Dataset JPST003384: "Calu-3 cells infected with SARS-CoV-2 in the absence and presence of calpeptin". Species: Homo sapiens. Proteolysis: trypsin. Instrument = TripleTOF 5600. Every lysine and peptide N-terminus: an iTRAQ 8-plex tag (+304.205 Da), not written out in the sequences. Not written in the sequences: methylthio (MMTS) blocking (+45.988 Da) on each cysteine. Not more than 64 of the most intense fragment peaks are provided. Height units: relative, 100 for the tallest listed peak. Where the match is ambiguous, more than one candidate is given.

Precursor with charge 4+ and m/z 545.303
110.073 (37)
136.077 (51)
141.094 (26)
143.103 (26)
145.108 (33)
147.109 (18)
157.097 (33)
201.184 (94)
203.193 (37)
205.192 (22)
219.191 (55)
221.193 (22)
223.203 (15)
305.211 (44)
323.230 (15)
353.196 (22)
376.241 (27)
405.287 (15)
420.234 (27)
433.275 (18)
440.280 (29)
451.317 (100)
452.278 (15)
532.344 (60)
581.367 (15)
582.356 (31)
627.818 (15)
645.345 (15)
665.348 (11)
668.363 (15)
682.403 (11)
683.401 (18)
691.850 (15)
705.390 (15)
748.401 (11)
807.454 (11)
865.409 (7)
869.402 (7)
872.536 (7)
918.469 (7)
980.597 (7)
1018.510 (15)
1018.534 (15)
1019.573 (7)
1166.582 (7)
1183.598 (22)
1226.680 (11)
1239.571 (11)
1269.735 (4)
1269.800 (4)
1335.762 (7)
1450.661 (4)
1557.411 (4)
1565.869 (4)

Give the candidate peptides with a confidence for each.
ERDFPSFAQLTMK 0.99

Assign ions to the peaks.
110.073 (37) [?]
136.077 (51) [?]
141.094 (26) [?]
143.103 (26) [?]
145.108 (33) [?]
147.109 (18) [?]
157.097 (33) [?]
201.184 (94) [?]
203.193 (37) [?]
205.192 (22) [?]
219.191 (55) [?]
221.193 (22) [?]
223.203 (15) [?]
305.211 (44) [intact tag]
323.230 (15) [?]
353.196 (22) [b3++]
376.241 (27) [?]
405.287 (15) [?]
420.234 (27) [?]
433.275 (18) [?]
440.280 (29) [?]
451.317 (100) [y1]
452.278 (15) [?]
532.344 (60) [?]
581.367 (15) [?]
582.356 (31) [y2]
627.818 (15) [b8++]
645.345 (15) [?]
665.348 (11) [?]
668.363 (15) [?]
682.403 (11) [?]
683.401 (18) [y3]
691.850 (15) [b9++]
705.390 (15) [b3]
748.401 (11) [b10++]
807.454 (11) [?]
865.409 (7) [?]
869.402 (7) [?]
872.536 (7) [?]
918.469 (7) [?]
980.597 (7) [?]
1018.510 (15) [?]
1018.534 (15) [b6-H2O]
1019.573 (7) [?]
1166.582 (7) [b7-NH3]
1183.598 (22) [b7]
1226.680 (11) [?]
1239.571 (11) [?]
1269.735 (4) [?]
1269.800 (4) [?]
1335.762 (7) [?]
1450.661 (4) [?]
1557.411 (4) [?]
1565.869 (4) [?]

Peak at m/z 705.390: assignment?
The ion observed at m/z 705.390 is b3. It represents the first 3 residues (ERD), charge 1+.